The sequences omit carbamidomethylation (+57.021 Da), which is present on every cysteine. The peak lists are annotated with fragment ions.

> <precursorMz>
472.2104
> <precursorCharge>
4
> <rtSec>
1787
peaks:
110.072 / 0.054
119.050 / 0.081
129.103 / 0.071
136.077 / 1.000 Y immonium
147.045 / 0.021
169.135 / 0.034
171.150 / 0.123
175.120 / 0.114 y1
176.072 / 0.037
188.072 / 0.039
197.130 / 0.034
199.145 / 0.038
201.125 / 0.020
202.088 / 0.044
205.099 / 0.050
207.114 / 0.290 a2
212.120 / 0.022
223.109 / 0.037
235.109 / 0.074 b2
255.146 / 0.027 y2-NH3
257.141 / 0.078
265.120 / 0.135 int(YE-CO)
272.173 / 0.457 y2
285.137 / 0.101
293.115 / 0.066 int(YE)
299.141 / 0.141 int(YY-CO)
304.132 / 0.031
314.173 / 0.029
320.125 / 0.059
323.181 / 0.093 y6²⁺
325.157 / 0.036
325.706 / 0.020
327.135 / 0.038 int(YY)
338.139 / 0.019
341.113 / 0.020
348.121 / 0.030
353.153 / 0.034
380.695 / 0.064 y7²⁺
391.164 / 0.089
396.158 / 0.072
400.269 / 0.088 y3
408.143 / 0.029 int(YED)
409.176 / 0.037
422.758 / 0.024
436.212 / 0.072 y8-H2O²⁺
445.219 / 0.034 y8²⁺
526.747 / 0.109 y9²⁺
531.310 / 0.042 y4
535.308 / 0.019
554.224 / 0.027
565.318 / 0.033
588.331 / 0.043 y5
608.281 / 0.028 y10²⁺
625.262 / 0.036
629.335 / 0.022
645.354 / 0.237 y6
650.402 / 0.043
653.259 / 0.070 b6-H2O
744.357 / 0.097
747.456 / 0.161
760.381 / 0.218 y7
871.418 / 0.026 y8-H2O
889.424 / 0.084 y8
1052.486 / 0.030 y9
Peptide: AYADSYYYEDGGMKPR, 0.99
PTMs: none | Calculated mass: 1884.7989 Da | Share of listed intensity explained: 66% | Backbone bonds with an ion: 11 of 15 | Protein match: Coiled-coil domain-containing protein 50 (CCDC50, Q8IVM0) | Residues: 139-154 | Organism: Homo sapiens

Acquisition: The sample originates from Homo sapiens. Digestion: trypsin. Fragment ions were generated by HCD.